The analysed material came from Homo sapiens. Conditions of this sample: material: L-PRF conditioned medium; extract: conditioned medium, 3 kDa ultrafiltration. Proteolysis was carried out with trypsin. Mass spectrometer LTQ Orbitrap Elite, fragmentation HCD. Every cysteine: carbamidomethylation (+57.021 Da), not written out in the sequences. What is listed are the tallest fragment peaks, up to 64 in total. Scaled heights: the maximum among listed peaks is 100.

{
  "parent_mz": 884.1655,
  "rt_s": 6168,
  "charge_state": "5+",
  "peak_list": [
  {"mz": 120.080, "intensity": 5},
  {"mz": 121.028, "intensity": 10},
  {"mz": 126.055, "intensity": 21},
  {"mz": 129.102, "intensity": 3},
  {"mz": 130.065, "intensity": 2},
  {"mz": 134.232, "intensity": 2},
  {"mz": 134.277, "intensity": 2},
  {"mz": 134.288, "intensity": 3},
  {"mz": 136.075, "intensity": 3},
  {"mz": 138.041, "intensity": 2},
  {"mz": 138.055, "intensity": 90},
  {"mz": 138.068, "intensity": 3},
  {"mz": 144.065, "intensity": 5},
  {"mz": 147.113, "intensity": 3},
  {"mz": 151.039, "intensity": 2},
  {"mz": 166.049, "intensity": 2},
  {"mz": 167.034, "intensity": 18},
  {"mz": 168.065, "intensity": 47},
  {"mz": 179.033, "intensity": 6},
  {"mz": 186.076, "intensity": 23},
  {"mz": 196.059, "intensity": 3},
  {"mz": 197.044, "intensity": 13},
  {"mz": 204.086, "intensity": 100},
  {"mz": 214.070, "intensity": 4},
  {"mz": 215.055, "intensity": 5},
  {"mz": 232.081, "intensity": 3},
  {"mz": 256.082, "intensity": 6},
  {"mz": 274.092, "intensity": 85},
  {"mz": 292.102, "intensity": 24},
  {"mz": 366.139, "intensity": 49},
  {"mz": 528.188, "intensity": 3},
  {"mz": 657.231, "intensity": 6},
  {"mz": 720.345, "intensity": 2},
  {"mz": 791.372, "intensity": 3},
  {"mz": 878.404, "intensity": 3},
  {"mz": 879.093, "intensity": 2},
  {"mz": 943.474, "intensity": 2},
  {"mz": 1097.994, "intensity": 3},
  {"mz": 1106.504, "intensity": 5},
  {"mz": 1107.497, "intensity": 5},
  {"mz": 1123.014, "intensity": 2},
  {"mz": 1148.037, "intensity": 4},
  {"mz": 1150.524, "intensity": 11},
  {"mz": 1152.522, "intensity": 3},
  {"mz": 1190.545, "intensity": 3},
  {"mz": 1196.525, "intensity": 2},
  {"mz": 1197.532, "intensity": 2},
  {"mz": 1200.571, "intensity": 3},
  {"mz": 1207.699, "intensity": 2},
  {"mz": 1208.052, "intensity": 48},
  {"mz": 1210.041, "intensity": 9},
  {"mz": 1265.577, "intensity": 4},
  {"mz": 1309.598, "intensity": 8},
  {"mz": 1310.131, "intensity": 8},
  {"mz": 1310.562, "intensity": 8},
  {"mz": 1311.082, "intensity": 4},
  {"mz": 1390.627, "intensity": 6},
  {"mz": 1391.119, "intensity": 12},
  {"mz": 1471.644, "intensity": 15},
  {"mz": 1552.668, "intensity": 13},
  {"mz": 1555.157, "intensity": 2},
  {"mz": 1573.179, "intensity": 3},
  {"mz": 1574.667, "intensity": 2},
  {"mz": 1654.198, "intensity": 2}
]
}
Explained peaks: none
What it could be: none found